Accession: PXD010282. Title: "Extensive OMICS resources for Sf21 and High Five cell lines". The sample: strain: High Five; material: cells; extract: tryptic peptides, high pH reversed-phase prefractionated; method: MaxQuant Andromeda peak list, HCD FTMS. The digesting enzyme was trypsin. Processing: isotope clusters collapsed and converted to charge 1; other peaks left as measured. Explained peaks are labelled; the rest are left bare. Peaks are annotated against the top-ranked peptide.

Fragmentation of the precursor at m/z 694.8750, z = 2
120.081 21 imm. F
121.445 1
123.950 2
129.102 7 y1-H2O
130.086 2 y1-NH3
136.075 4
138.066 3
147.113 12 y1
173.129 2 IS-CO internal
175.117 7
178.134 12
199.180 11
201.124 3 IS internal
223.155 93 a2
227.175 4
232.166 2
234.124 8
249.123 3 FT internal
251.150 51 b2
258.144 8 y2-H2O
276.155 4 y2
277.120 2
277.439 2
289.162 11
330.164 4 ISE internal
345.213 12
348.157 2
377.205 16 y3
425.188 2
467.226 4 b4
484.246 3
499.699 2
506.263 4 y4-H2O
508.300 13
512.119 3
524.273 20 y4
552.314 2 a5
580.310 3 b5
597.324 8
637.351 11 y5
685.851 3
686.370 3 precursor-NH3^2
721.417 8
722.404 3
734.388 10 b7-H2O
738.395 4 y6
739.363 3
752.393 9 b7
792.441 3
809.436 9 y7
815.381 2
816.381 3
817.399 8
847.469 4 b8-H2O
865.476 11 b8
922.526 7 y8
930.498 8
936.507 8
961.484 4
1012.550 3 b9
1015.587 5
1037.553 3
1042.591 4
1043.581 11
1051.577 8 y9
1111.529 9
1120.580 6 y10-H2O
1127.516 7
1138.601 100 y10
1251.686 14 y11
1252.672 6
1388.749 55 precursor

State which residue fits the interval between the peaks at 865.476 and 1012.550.
The step is 147.074; phenylalanine (F) has residue mass 147.068 and matches it.

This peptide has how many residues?
Length: 12 residues.

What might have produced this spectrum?
HISELATLFTEK, secure

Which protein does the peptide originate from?
SFRICE_004510 (SFRICE_004510, A0A2H1VQW8, Spodoptera frugiperda), residues 514 to 525 (not unique: other genes encoding it, 3).

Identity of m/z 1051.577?
For m/z 1051.577, the assignment is y9: the last 9 residues (ELATLFTEK), charge 1+.

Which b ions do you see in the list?
b2, b4, b5, b7, b8 and b9.